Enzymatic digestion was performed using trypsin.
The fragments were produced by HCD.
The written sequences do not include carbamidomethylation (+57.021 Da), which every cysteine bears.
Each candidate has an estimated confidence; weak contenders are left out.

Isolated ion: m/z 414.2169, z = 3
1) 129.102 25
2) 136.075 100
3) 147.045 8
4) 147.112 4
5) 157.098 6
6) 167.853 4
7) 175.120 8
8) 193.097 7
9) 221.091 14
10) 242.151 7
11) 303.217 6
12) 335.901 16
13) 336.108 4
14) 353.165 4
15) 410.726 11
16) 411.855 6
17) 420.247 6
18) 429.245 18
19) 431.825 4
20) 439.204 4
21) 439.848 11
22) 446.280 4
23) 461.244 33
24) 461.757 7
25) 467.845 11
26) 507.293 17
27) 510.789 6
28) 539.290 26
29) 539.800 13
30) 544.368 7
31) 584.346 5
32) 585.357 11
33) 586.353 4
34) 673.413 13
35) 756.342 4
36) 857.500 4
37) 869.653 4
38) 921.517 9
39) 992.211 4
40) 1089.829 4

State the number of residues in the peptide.
Residues: 10.

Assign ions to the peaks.
175.120  y1
303.217  y2
544.368  y4
673.413  y5
410.726  y6^2
461.244  y7^2
510.789  y8^2
539.290  y9^2
221.091  b2
429.245  y7-64^2
507.293  y9-64^2
193.097  a2
129.102  internal-GV-28
157.098  internal-GV
242.151  internal-QI
136.075  imm Y

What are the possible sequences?
YGVTM(+15.99)EQIKR
ID confidence: 0.99

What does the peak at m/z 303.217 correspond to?
For m/z 303.217, the assignment is y2: the last 2 residues (KR), charge 1+.

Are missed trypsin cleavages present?
1; cleavage was missed after K9.

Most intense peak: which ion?
The annotation at m/z 136.075 is imm Y, which stands for the immonium ion of tyrosine.

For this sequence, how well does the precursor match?
The deviation from the calculated m/z of 414.2167 is +0.6 ppm.